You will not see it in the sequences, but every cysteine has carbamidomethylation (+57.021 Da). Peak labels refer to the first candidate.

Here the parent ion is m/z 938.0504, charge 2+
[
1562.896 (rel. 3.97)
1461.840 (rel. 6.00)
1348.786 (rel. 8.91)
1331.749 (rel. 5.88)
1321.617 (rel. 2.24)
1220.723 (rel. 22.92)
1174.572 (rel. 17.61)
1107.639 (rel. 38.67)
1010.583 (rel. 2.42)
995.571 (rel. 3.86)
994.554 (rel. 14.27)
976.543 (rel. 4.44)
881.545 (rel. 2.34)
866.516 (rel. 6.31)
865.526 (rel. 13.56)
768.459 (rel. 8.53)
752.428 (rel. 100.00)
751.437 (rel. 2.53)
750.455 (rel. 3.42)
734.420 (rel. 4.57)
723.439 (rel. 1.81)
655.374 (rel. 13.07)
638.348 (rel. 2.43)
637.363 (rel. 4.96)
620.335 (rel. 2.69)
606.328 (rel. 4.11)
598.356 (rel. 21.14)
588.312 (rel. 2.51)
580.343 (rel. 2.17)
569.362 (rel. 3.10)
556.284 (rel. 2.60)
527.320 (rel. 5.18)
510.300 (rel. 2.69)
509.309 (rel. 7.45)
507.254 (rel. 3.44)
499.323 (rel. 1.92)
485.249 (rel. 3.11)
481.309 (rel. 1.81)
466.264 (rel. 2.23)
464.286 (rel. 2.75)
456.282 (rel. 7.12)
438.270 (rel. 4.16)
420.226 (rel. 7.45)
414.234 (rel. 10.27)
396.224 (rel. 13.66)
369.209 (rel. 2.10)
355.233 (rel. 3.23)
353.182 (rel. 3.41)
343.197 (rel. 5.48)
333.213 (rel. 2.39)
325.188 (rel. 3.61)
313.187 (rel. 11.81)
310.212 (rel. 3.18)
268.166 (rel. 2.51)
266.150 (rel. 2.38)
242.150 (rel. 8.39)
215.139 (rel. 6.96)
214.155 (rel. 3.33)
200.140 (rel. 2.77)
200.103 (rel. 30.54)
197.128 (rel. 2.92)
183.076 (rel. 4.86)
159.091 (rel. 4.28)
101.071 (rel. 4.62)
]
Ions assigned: 101.071 is imm(Q), 183.076 is b2-NH3, 197.128 is int LT-H2O, 200.103 is b2, 214.155 is int QL-CO, 215.139 is int LT, 242.150 is int QL, 266.150 is int PPA, 268.166 is int LPG, 313.187 is b3, 325.188 is int QLT-H2O, 333.213 is y3, 343.197 is int QLT, 353.182 is int PPAS, 355.233 is int LQI, 396.224 is b4-H2O, 414.234 is b4, 420.226 is int PGPPA, 456.282 is int QLTL, 499.323 is a5, 507.254 is int PGPPAS, 509.309 is b5-H2O, 527.320 is b5, 580.343 is y6-H2O, 598.356 is y6, 637.363 is b6-H2O, 638.348 is b6-NH3, 655.374 is b6, 734.420 is y8-H2O, 750.455 is b7-H2O, 751.437 is b7-NH3, 752.428 is y8, 768.459 is b7, 881.545 is b8, 976.543 is y10-H2O, 994.554 is y10, 1010.583 is b9, 1107.639 is y11, 1220.723 is b11, 1331.749 is y13-NH3, 1348.786 is y13, 1562.896 is y15
Ranked matches:
#1 AQLTLQIIELPGPPASVK: 99%
Modifications: none; Formula: C86H147N21O25; Error: -0.8 ppm; Cleavages seen: 12 of 17; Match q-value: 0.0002; Protein match: Myosin-binding protein H (mybphb, A6H8Q3); Protein's organism: Danio rerio; Precursor neutral mass: 1874.086 Da; Residues the ladder does not order: A1-Q2, P13-A15, S16-K18

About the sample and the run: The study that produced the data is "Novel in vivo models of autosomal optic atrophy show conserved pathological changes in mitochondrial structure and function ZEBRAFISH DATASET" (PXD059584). The sample material stems from Danio rerio. The sample: material: larval heads. The peptides result from digestion with trypsin. These spectra were measured on Q Exactive. Processing: isotope clusters collapsed and converted to charge 1; other peaks left as measured.